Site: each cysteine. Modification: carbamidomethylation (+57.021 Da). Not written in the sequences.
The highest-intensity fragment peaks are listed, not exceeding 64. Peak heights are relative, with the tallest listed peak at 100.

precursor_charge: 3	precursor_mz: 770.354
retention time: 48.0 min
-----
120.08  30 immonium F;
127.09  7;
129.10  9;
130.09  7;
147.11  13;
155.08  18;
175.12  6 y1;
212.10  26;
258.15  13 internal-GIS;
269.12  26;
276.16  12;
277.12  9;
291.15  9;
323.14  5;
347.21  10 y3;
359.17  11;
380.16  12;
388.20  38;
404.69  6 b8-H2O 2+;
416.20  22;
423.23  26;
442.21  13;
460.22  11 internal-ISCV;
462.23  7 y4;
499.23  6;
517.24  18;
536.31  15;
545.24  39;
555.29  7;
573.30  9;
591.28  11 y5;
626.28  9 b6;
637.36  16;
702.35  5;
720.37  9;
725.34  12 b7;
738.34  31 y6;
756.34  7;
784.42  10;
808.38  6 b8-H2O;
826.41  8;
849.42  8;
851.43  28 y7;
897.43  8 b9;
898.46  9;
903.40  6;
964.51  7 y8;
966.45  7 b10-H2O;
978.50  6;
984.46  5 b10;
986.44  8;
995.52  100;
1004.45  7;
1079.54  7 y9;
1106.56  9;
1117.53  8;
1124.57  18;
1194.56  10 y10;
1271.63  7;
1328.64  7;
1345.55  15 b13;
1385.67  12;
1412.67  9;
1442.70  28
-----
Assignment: HAGISCVTASMDDILFEDTAR, probability 0.99
PTMs: only the fixed ones
Matched intensity: 27%
Bond coverage: 13 of 20
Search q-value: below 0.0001
Protein match: Acetyl-coenzyme A thioesterase (Acot12, Q9DBK0)
Location: 47-67
Precursor neutral mass: 2308.040 Da

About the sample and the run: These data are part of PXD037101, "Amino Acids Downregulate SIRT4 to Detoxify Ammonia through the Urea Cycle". The sample is from Mus musculus. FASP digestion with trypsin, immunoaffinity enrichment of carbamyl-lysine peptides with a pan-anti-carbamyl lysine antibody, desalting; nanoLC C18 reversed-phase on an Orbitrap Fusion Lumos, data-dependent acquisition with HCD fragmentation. The sample: material: liver; extract: carbamyl-lysine peptide immunoenrichment. The protease used was trypsin. The peptide ions were fragmented by HCD; the mass spectrometer was Orbitrap Fusion Lumos.